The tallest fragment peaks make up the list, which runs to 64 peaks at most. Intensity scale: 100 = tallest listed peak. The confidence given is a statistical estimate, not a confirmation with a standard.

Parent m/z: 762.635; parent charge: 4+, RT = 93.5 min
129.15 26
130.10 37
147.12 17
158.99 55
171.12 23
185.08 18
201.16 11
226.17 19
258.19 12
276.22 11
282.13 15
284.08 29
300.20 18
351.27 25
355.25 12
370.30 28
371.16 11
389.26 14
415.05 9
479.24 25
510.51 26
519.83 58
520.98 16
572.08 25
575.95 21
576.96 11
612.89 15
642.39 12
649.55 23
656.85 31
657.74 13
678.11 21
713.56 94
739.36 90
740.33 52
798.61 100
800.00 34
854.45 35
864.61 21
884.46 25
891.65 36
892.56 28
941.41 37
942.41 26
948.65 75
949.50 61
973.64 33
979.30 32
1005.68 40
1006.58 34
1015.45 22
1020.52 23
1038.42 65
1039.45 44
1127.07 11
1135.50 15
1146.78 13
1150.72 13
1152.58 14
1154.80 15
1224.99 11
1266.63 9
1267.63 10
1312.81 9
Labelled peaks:
147.12	y1
158.99	immonium W
171.12	b2
284.08	b3
351.27	y3
355.25	b4
370.30	y6 2+
479.24	y4
510.51	b9 2+
519.83	y9 2+
575.95	b10 2+
642.39	y5
649.55	b11 2+
713.56	b12 2+
739.36	y6
740.33	y6 isotope
798.61	b14 2+
854.45	y7
891.65	b15 2+
941.41	y8
942.41	y8 isotope
948.65	b16 2+
1005.68	b17 2+
1015.45	y17 2+
1020.52	y9-H2O
1038.42	y9
1039.45	y9 isotope
1135.50	y10-NH3
1150.72	b10
1152.58	y10
1266.63	y11
Ranked matches:
1) IGLAEELRHMFQVAWNNPSDPYKGFK (prob. 0.99)
Mods: none
Calculated monoisotopic mass: 3046.5123 Da
From protein: acetyl-CoA carboxylase (LOC108715603, A0A1L8HZX3)
Precursor neutral mass: 3046.511 Da
Order not fixed by the main ion series: I1-G2, E5-H9, V13-A14, G24-F25

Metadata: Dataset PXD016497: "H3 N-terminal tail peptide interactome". The sample was taken from Xenopus laevis. The sample: material: egg extract; extract: biotinylated H3.3 N-terminal tail peptide pull-down, streptavidin beads. Protease used: trypsin. Spectra were recorded on Orbitrap Fusion using HCD fragmentation. Expect fragment mass errors of up to 0.5 m/z.